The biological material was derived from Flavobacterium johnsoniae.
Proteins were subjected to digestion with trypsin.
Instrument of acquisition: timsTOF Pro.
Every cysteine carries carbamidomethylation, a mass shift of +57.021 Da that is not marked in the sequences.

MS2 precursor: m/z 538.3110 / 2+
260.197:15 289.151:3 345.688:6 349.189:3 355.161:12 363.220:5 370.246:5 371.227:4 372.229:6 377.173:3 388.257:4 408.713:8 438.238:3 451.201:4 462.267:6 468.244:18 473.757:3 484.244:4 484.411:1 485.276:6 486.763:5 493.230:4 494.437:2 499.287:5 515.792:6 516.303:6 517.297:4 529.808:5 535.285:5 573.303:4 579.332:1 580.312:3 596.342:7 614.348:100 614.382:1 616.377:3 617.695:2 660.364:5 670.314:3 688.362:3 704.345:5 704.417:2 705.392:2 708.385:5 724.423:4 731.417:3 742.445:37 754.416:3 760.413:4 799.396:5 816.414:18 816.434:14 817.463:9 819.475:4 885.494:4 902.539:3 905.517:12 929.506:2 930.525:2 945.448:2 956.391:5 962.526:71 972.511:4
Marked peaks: {"260.197": "y2 +IK", "388.257": "y3 +Q", "517.297": "y4 +E", "614.348": "y5 +P", "742.445": "y6 +K", "905.517": "y7 +Y", "962.526": "y8 +G", "462.267": "b4", "688.362": "b6 +PE", "816.434": "b7 +Q", "408.713": "b7(2+)", "929.506": "b8 +I", "370.246": "y3-H2O", "371.227": "y3-NH3", "499.287": "y4-H2O", "596.342": "y5-H2O", "724.423": "y6-H2O", "363.220": "y6-NH3(2+)", "799.396": "b7-NH3", "529.808": "precursor-NH3(2+)", "349.189": "int. GYK", "355.161": "int. PEQ", "468.244": "int. PEQI"}
Peptide: IGYKPEQIK, almost certain
Formula: C50H82N12O14; Monoisotopic mass: 1074.6073 Da; Precursor mass error: +0.1 ppm; Cleavages seen: 8 of 8; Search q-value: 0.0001; Neutral mass: 1074.607 Da; Stretches of unproven order: none